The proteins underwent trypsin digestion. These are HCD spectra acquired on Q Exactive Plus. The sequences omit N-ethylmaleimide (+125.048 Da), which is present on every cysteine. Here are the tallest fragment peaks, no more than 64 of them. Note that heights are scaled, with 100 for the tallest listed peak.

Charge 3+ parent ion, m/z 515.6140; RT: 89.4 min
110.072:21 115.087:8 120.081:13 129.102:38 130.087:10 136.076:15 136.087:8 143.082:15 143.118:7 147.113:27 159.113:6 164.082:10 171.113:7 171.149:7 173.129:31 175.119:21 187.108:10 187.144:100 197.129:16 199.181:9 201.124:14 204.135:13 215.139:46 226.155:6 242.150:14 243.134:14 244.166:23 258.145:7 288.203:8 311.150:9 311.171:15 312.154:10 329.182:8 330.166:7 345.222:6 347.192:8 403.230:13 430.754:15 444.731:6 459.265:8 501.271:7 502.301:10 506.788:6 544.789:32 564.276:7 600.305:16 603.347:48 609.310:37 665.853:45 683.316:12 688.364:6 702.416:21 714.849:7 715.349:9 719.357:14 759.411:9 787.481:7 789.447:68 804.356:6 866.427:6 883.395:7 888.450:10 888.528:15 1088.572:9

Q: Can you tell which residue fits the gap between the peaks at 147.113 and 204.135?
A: Observed 57.022, residue mass 57.021, matched to glycine (G).

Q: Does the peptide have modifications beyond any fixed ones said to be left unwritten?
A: Negative.

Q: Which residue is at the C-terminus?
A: Residue: lysine (K).

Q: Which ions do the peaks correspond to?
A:
  147.11 y(1)+
  204.14 y(2)+
  403.23 y(4)+
  759.41 y(7)+
  888.45 y(8)+
  444.73 y(8)++
  501.27 y(9)++
  1088.57 y(10)+
  544.79 y(10)++
  609.31 y(11)++
  665.85 y(12)++
  215.14 b(2)+
  129.10 y(1)-H2O+
  130.09 y(1)-NH3+
  187.11 y(2)-NH3+
  600.31 y(11)-H2O++
  197.13 b(2)-H2O+
  187.14 a(2)+
  312.15 int(IES-H2O)
  330.17 int(IES)

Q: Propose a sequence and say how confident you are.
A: TLIESIENNKAQGK (secure, 99%)

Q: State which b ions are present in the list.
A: b2.

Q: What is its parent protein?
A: RE63495p (CG13366-RB, C7LA68), residues 829 to 842 (other genes whose proteins hold it: 1).

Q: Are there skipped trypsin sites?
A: Count: 1. Location: after K10.